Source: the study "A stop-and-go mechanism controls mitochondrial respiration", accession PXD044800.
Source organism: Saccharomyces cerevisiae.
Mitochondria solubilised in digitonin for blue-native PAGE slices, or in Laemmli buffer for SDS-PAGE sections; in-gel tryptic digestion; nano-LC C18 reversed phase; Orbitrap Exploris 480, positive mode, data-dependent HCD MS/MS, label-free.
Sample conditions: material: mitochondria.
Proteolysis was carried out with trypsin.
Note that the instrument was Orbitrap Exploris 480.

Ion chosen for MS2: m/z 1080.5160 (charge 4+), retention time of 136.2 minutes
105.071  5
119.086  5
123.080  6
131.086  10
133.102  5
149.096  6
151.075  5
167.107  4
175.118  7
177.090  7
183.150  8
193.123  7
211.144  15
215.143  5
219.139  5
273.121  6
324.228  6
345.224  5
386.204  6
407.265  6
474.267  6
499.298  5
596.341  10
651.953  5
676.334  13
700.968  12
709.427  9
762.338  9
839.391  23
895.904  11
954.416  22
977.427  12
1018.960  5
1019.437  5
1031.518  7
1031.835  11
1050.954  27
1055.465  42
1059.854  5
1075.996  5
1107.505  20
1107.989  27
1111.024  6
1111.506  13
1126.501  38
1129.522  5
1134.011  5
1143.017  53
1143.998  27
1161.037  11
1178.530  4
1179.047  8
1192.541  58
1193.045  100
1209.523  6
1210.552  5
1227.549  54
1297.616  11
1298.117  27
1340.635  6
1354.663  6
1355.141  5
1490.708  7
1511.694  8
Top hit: SGPLYNYADRDHC(cam)IQYM(ox)IAVPLITGNLTATDYSDEVAR
Probability correct: 0.90
Mods: carbamidomethylation on C13 and oxidation on M17 | Calculated monoisotopic mass: 4318.0311 Da | Precursor error: +0.9 ppm | Bond coverage: 18 of 37 | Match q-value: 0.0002 | Protein: Probable 2-methylcitrate dehydratase (PDH1, Q12428) | Location: 366-403 | Species: Saccharomyces cerevisiae | Order not shown by the fragments: S1-Q15, P21-L22, I23-T24, G25-N26, S33-D34, V36-A37
Explained peaks: y1 = 175.12; int. PL-CO = 183.15; int. PL = 211.14; int. TGN = 273.12; int. PLI = 324.23; y3 = 345.22; int. ITGN = 386.20; y4 = 474.27; int. PLITGN = 596.34; b16 3+ = 651.95; y6 = 676.33; b17 3+ = 700.97; b19 3+ = 762.34; y7 = 839.39; b15 2+ = 895.90; y8 = 954.42; b16 2+ = 977.43; b27 3+ = 1031.52; b17 2+ = 1050.95; y9 = 1055.47; p-H2O 4+ = 1076.00; b18 2+ = 1107.51; y10 = 1126.50; b19-H2O 2+ = 1134.01; b19 2+ = 1143.02; b20 2+ = 1192.54; b20 2+ 13C = 1193.05; y11-H2O = 1209.52; y11 = 1227.55; b22 2+ = 1297.62; b22 2+ 13C = 1298.12; y12 = 1340.64; y14 = 1511.69